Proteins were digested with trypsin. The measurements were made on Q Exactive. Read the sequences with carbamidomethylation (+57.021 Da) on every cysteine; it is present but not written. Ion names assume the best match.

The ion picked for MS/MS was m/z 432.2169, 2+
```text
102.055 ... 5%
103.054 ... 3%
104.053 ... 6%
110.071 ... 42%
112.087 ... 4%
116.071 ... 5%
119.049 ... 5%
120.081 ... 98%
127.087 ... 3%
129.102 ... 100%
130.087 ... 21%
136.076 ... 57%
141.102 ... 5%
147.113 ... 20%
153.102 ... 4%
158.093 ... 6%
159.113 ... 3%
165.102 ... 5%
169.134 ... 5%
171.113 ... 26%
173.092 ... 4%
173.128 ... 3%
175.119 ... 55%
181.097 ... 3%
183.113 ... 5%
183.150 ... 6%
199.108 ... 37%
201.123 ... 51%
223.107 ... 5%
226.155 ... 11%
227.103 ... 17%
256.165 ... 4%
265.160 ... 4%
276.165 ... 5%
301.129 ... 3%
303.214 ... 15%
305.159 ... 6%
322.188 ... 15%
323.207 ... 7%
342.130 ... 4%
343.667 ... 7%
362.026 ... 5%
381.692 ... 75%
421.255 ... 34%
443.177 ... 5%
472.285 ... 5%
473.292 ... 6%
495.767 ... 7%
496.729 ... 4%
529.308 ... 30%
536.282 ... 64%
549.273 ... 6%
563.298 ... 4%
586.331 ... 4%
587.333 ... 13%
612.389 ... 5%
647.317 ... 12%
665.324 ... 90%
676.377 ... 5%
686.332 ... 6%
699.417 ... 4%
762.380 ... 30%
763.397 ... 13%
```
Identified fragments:
m/z 175.119: y1 +R
m/z 322.188: y2 +F
m/z 421.255: y3 +V
m/z 536.282: y4 +D
m/z 665.324: y5 +E
m/z 762.380: y6 +P
m/z 381.692: y6 2+
m/z 199.108: b2 +TP
m/z 443.177: b4 +ED
m/z 158.093: y1-NH3
m/z 305.159: y2-NH3
m/z 647.317: y5-H2O
m/z 181.097: b2-H2O
m/z 171.113: a2
m/z 227.103: int(PE)
m/z 342.130: int(PED)
m/z 102.055: immonium E
m/z 112.087: immonium R-NH3
m/z 120.081: immonium F
Potential peptides:
* TPEDVFR (confidence 0.99)
Elemental formula: C38H58N10O13
Monoisotopic mass: 862.4185 Da
Precursor mass error: +0.9 ppm
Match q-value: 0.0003
Precursor neutral mass: 862.419 Da
Stretches of unproven order: none